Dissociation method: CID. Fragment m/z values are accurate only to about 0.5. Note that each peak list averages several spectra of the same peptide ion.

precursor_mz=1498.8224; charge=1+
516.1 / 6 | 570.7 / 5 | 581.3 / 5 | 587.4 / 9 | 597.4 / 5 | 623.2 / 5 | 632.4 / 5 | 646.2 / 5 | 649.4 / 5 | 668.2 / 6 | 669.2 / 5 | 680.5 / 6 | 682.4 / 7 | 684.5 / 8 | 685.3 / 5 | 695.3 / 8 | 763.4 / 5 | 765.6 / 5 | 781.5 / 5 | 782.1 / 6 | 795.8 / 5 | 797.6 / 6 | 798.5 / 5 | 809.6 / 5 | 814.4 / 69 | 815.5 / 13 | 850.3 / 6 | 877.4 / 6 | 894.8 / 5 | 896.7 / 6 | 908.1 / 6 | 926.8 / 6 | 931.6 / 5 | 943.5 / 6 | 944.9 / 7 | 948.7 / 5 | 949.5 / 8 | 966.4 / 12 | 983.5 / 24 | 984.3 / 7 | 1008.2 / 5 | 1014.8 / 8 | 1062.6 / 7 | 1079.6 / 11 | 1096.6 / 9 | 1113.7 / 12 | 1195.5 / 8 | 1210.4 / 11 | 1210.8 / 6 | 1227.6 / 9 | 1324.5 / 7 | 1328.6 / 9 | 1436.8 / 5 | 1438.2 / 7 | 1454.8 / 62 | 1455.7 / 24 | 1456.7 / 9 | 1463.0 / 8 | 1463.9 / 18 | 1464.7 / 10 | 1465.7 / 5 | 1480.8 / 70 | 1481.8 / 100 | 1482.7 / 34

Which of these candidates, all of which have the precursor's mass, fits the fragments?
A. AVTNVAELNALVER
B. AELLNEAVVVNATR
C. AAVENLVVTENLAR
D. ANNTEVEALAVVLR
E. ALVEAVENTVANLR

A, AVTNVAELNALVER.

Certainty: secure, 99%
Peak assignments: 587.4 y5 | 814.4 y7 | 815.5 y7 isotope | 983.5 b10 | 1096.6 b11 | 1113.7 y10 | 1227.6 y11 | 1328.6 y12 | 1480.8 prec-H2O | 1481.8 prec-NH3